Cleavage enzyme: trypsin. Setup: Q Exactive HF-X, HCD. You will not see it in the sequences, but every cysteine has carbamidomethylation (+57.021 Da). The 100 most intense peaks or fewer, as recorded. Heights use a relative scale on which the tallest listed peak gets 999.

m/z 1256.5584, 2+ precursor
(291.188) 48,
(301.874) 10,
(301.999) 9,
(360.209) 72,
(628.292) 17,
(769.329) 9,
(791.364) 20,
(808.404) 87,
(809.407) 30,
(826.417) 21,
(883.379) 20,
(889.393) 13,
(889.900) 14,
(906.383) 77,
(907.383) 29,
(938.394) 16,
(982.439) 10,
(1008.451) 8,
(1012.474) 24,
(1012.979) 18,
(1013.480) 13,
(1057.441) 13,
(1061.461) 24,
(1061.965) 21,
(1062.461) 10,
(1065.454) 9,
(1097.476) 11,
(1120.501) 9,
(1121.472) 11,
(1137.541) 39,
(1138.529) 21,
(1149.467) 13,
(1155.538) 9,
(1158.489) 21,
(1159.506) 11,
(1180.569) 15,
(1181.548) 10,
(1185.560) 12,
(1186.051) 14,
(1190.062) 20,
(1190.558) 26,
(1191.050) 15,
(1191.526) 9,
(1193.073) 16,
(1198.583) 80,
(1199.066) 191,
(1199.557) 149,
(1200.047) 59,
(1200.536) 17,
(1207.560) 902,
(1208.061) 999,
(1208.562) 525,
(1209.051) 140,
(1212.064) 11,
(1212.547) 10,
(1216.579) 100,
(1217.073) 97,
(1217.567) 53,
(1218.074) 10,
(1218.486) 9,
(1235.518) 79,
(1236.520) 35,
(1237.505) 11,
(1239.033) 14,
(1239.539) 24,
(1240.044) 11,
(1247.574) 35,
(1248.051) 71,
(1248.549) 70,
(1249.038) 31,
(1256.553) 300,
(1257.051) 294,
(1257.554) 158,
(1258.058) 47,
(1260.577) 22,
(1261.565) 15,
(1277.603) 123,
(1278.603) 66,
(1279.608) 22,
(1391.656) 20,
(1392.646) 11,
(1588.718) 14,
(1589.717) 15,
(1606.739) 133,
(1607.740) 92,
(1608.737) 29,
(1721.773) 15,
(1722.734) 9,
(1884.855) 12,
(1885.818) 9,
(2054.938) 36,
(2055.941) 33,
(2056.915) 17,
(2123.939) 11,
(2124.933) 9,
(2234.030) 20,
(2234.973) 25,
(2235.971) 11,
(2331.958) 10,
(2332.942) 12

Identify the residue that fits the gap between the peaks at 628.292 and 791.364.
Spacing 163.072 -> tyrosine (Y), residue mass 163.063.

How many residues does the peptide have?
Number of residues: 21.

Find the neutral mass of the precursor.
2511.102 Da; that is (m/z − 1.00728) times 2.

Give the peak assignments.
291.19 b2; 360.21 b3-H3PO4; 628.29 b5; 769.33 y6; 791.36 b6; 808.40 b7-H3PO4; 809.41 b7-H3PO4 isotope; 883.38 y7; 906.38 b7; 907.38 b7 isotope; 982.44 y8; 1121.47 b9; 1137.54 b10-H3PO4; 1207.56 p-H3PO4^2; 1208.06 p-H3PO4^2 isotope; 1208.56 p-H3PO4^2 2nd isotope; 1218.49 b10-NH3; 1235.52 b10; 1236.52 b10 isotope; 1248.05 p-NH3^2; 1248.55 p-NH3^2 isotope; 1256.55 p^2; 1257.05 p^2 isotope; 1257.55 p^2 2nd isotope; 1258.06 p^2 3rd isotope; 1260.58 y11-NH3; 1277.60 y11; 1278.60 y11 isotope; 1279.61 y11 2nd isotope; 1391.66 y12; 1588.72 y14-H2O; 1589.72 y14-NH3; 1606.74 y14; 1607.74 y14 isotope; 1608.74 y14 2nd isotope; 1721.77 y15; 2054.94 y18; 2055.94 y18 isotope; 2123.94 y19-H3PO4; 2124.93 y19-H3PO4 isotope; 2234.03 b20-H3PO4; 2331.96 b20; 2332.94 b20 isotope

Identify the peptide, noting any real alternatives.
R[Label:13C(6)]QS[Phospho]GLYDSQNPPTVNNCAQDR[Label:13C(6)], probability 99%